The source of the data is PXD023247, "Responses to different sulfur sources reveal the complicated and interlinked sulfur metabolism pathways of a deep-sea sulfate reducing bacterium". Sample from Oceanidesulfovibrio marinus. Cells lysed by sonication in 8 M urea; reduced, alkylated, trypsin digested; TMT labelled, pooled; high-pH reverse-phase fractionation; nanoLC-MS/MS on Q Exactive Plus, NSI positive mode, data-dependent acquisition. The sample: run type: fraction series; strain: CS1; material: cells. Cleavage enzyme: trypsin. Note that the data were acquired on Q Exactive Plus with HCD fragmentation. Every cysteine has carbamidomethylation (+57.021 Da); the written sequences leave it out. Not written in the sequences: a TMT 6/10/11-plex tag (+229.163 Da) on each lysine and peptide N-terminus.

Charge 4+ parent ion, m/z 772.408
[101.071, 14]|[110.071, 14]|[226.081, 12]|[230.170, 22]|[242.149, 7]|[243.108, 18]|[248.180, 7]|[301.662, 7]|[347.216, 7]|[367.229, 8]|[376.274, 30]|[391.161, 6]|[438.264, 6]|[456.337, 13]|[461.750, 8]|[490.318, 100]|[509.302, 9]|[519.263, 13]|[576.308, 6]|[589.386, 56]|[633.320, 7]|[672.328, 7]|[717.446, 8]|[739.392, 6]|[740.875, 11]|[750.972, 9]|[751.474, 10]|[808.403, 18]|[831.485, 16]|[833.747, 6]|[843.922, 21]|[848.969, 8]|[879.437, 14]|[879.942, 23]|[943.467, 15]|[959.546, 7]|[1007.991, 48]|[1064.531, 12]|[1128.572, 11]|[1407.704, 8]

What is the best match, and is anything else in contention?
HAALANDDLDAAHAAAQEIQNQVNK
P(correct): 0.99

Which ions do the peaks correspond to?
mz,ion
376.274,y1
490.318,y2
589.386,y3
717.446,y4
831.485,y5
959.546,y6
367.229,b1
438.264,b2
509.302,b3
347.216,b5 2+
461.750,b7 2+
519.263,b8 2+
633.320,b10 2+
1407.704,b12
808.403,b14 2+
843.922,b15 2+
879.437,b16 2+
943.467,b17 2+
1007.991,b18 2+
672.328,b18 3+
1064.531,b19 2+
242.149,int(IQ)
243.108,int(QN)
101.071,immonium Q
110.071,immonium H
230.170,intact tag
879.942,b16 2+ iso1

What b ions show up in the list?
b1, b2, b3, b5, b7, b8, b10, b12, b14, b15, b16, b17, b18 and b19.

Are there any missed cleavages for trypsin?
Missed cleavages: none.

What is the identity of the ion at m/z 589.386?
You are looking at y3 at m/z 589.386, which corresponds to the last 3 residues (VNK), charge 1+.